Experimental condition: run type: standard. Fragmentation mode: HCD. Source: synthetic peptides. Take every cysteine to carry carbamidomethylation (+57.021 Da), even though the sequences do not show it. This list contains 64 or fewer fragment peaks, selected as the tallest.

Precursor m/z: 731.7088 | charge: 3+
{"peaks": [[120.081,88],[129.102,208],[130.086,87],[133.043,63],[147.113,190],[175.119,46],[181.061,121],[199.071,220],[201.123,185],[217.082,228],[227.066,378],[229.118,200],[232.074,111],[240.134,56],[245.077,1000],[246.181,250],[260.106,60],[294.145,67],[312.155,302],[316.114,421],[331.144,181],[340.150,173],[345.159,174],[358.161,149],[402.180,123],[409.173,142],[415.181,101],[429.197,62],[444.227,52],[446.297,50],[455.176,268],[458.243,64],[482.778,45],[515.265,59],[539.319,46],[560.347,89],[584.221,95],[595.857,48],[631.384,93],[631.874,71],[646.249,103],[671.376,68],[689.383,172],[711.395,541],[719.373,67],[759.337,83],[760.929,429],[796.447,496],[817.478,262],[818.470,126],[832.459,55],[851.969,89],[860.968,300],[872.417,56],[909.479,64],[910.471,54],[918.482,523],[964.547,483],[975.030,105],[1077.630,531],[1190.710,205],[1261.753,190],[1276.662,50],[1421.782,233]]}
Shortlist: {"EDIDEAVCAILFKENSIVK": "99%"}
Chemical formula: C96H157N23O33S
Precursor mass error: +0.5 ppm
Intensity explained: 85%
Bond coverage: 15 of 18
Neutral mass: 2192.105 Da
Identified fragments: 245.08 [b_2], 711.40 [y_12 2+], 1077.63 [y_9], 918.48 [y_16 2+], 796.45 [y_14 2+], 964.55 [y_8], 760.93 [y_13 2+], 316.11 [internal-DEA], 227.07 [b_2-H2O], 860.97 [y_15 2+], 455.18 [b_4-H2O], 817.48 [y_7], 246.18 [y_2], 1421.78 [y_12], 217.08 [a_2], 129.10 [y_1-H2O], 1190.71 [y_10], 229.12 [internal-DI], 147.11 [y_1], 1261.75 [y_11], 201.12 [internal-SI], 331.14 [internal-AVC], 345.16 [internal-CAI], 340.15 [b_3-H2O], 689.38 [y_6], 358.16 [b_3], 402.18 [internal-AVCA], 232.07 [internal-CA], 975.03 [y_17 2+], 415.18 [internal-DEAV], 584.22 [b_5-H2O], 631.38 [y_11 2+], 851.97 [y_15-H2O 2+], 120.08 [imm F], 130.09 [y_1-NH3], 671.38 [y_6-H2O], 458.24 [internal-CAIL], 909.48 [y_16-H2O 2+], 133.04 [imm C(cam)], 429.20 [internal-IDEA], 260.11 [internal-VC], 444.23 [internal-VCAI], 446.30 [y_4], 595.86 [y_10 2+], 539.32 [y_9 2+], 482.78 [y_8 2+]